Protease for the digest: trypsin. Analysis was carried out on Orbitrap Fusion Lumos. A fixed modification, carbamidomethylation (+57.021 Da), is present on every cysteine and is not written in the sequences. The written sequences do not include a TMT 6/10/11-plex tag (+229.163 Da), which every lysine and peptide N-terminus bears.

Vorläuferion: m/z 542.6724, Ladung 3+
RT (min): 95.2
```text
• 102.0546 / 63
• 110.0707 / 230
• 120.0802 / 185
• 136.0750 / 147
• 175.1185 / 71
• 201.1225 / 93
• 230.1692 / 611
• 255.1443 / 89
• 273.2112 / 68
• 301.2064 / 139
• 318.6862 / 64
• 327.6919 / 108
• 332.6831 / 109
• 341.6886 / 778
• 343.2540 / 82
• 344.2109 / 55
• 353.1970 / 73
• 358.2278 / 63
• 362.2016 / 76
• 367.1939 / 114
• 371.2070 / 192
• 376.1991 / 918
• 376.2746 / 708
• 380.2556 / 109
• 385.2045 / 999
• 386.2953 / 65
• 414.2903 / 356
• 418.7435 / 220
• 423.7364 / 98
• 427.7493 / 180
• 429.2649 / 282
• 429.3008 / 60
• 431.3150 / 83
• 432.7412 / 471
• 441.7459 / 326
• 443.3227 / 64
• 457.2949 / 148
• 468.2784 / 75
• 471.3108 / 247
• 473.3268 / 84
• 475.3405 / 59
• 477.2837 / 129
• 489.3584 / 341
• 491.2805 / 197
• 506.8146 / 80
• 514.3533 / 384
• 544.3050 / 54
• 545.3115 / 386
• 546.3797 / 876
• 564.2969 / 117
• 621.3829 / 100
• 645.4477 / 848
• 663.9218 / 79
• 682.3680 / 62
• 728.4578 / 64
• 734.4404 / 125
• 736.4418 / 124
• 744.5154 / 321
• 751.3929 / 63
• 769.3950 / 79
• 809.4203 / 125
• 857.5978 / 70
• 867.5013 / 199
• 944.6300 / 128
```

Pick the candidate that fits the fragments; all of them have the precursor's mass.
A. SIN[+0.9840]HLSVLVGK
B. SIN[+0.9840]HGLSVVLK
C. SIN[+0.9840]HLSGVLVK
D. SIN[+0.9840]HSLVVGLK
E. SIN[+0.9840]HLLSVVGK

The peptide is SIN[+0.9840]HSLVVGLK (D). Count the b and y ions that match: 9 for A, 6 for B, 8 for C, 15 for D and 5 for E.

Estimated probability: 95%
Interpreted peaks:
110.0707 immonium H
201.1225 SL internal
230.1692 tag ion
332.6831 b4-H2O 2+
341.6886 b4 2+
376.1991 b5-H2O 2+
376.2746 y1
385.2045 b5 2+
429.3008 y6 2+
432.7412 b6-H2O 2+
441.7459 b6 2+
489.3584 y2
491.2805 b7 2+
545.3115 b3
546.3797 y3
645.4477 y4
682.3680 b4
744.5154 y5
751.3929 b5-H2O
769.3950 b5
857.5978 y6
944.6300 y7